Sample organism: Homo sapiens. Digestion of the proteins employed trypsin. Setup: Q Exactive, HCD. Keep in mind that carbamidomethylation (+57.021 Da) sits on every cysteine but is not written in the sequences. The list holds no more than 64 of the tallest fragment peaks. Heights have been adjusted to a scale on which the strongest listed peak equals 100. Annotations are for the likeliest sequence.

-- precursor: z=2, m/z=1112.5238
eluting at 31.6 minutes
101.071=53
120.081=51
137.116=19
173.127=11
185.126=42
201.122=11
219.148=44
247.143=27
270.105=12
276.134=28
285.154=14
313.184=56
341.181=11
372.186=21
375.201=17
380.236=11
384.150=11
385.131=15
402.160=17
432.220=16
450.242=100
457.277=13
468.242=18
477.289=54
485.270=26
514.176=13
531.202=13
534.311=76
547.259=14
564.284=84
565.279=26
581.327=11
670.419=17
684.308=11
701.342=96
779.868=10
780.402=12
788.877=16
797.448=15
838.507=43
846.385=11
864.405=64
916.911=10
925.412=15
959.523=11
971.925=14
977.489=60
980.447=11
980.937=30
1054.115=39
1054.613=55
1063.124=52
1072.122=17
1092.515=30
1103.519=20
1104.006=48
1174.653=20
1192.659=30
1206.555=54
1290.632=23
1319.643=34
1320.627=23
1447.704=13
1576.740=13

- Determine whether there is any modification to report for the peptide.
  Yes, a heavy SILAC label on R18.

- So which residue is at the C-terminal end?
  R, arginine.

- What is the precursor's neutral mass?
  2223.033 Da. Working: subtract the proton mass 1.00728 from the m/z, then multiply by 2.

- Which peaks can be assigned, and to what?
  185.126 -> y1, 313.184 -> y2, 450.242 -> y3, 564.284 -> y4, 701.342 -> y5, 864.405 -> y6, 977.489 -> y7, 1092.515 -> y8, 1206.555 -> y9, 1319.643 -> y10, 1447.704 -> y11, 1576.740 -> y12, 788.877 -> y12^2, 846.385 -> y13^2, 925.412 -> y15^2, 247.143 -> b2, 375.201 -> b3, 432.220 -> b4, 547.259 -> y4-17, 779.868 -> y12-18^2, 916.911 -> y15-17^2, 980.447 -> y16-18^2, 980.937 -> y16-17^2, 219.148 -> a2, 1103.519 -> parent-18^2, 1104.006 -> parent-17^2, 276.134 -> internal FQ, 402.160 -> internal QGTD, 101.071 -> Q immonium, 120.081 -> F immonium

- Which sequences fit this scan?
  VFQGTDEQLNDLYHNHQR[+10.0083] (confident, 99%)